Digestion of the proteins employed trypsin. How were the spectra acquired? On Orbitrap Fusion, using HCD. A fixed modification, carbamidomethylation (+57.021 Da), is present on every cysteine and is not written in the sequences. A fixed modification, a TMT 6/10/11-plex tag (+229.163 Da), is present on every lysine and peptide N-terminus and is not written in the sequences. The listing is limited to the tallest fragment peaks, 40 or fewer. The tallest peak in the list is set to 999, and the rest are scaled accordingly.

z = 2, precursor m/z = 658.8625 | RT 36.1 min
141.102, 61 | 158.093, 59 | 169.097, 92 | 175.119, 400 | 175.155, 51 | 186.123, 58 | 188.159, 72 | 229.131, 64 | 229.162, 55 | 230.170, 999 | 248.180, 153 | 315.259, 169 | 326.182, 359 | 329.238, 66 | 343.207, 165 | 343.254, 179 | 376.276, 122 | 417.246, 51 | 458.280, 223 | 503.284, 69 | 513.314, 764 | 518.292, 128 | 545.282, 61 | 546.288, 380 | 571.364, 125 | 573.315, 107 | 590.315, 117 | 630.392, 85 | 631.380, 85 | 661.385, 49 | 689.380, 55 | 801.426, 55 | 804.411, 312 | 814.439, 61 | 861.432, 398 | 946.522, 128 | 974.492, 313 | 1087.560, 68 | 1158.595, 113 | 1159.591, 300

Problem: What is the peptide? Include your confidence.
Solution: ICSVDGIPAR
ID confidence: 99%

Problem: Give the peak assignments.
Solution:
230.170	cleaved tag
513.314	y5
175.119	y1
861.432	b6
326.182	y3-NH3
804.411	b5
343.254	b1
315.259	a1
343.207	y3
590.315	b3
169.097	int. PA
503.284	b2
229.131	y2-NH3
141.102	int. PA-CO
814.439	y8
158.093	y1-NH3
689.380	b4
661.385	a4

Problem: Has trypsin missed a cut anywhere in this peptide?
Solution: No, none.

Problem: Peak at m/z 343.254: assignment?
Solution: Assignment for m/z 343.254: b1, i.e. the first residue (I), charge 1+.

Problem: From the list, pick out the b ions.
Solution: b1, b2, b3, b4, b5 and b6.

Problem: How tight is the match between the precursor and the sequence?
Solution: Compared with the calculated m/z (658.8633), the error amounts to -1.3 ppm.